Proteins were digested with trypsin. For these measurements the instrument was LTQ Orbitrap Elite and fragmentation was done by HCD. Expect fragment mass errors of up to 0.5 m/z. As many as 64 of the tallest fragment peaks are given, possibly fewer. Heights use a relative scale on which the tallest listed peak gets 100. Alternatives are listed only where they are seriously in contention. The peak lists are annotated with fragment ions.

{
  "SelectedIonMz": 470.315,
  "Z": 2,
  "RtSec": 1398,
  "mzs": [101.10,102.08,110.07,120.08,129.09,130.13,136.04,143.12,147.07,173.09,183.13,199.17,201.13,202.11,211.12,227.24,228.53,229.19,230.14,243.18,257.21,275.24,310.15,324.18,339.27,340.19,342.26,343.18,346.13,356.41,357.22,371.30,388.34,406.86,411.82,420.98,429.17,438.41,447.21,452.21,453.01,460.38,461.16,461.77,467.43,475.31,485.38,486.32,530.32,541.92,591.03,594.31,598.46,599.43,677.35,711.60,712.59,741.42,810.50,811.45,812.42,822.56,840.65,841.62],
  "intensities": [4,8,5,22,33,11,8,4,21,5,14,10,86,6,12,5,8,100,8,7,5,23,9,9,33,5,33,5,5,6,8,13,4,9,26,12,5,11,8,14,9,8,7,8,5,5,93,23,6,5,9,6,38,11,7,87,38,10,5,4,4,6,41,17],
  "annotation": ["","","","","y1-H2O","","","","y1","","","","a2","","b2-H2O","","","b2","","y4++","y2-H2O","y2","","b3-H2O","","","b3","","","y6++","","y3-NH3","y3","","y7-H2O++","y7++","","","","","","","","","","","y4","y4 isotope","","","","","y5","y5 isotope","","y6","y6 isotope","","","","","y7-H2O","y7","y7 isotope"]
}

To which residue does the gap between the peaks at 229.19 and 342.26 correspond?
The two peaks differ by 113.07; this matches leucine or isoleucine (L/I), residue mass 113.08.

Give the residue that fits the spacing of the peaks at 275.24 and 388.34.
The observed gap, 113.10, agrees with the residue mass of leucine or isoleucine (L/I), 113.08.

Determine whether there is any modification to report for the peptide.
No modification to report.

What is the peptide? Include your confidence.
VELLPIKK
Est. probability: 99%

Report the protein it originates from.
Sporulation protein YtfJ (Ccel_0378, B8I5U6, Ruminiclostridium cellulolyticum), residues 88 to 95.

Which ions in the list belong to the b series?
b2 and b3.